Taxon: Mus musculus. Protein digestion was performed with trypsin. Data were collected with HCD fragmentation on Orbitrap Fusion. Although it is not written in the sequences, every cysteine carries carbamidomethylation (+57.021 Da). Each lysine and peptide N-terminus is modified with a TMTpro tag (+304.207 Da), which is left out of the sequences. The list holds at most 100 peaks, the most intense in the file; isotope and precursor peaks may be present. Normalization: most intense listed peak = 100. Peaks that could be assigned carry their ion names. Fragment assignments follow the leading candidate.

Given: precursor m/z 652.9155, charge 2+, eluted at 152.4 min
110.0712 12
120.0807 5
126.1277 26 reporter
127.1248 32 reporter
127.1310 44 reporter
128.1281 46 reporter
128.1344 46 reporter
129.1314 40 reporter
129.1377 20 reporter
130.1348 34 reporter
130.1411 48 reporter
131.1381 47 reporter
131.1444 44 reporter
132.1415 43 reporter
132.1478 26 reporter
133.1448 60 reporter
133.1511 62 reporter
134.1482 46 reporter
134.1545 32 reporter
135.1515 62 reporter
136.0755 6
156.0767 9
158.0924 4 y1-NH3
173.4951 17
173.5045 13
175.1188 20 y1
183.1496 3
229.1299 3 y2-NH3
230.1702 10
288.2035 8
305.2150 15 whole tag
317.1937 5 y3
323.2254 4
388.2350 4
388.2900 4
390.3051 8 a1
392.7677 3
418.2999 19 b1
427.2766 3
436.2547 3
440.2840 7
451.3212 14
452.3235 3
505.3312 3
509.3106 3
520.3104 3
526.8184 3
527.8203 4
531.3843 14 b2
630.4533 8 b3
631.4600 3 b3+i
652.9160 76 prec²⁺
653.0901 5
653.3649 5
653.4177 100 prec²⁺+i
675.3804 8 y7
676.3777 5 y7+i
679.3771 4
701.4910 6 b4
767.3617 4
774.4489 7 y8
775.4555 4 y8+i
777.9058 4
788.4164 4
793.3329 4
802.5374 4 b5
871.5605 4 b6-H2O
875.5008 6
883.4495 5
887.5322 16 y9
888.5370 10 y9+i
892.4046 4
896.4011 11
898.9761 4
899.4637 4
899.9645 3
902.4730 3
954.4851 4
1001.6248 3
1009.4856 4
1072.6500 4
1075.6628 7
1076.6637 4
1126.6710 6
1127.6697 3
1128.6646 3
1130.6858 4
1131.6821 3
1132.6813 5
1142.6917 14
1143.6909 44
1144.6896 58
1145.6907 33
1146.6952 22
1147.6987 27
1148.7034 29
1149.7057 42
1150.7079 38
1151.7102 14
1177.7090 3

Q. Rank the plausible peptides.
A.
  LLVATSVAAR: 99%

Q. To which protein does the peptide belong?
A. Probable ATP-dependent RNA helicase DDX46 (Ddx46, Q569Z5), residues 672 to 681.

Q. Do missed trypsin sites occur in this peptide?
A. Missed sites: 0.

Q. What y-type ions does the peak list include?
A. y1, y3, y7, y8 and y9.

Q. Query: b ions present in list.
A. b1, b2, b3, b4 and b5.